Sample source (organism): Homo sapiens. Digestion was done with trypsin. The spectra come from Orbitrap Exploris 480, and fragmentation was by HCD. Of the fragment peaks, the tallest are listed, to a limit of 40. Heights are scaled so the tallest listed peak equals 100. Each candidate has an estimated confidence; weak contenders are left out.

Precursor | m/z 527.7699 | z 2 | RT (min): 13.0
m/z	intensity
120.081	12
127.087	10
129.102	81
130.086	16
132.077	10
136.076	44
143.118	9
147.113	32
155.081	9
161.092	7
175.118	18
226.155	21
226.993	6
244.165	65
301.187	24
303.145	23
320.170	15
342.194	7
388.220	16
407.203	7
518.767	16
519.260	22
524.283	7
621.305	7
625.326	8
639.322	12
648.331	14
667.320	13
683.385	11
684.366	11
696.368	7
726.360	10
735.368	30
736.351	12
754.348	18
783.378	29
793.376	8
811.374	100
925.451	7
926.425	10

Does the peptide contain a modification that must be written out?
No, nothing to report.

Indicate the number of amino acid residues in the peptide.
9 residues in total.

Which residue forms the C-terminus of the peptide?
It is lysine (K).

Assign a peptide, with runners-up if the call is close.
YRSPYSGPK
Confidence: near certain, 99%

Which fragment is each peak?
y1 at 147.11, y2 at 244.17, y3 at 301.19, y4 at 388.22, y6 at 648.33, y7 at 735.37, b2 at 320.17, b3 at 407.20, b5 at 667.32, b6 at 754.35, b7 at 811.37, y1-18 at 129.10, y1-17 at 130.09, y2-18 at 226.16, b2-17 at 303.15, a5 at 639.32, a6 at 726.36, a7 at 783.38, precursor-18^2+ at 518.77, precursor-17^2+ at 519.26, int GP-28 at 127.09, int GP at 155.08, imm Y at 136.08

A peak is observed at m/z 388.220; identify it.
The signal at m/z 388.220 corresponds to y4, namely the last 4 residues (SGPK), charge 1+.

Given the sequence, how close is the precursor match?
From the calculated m/z, 527.7694, an error of +0.9 ppm follows.

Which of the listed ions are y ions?
y1, y2, y3, y4, y6 and y7.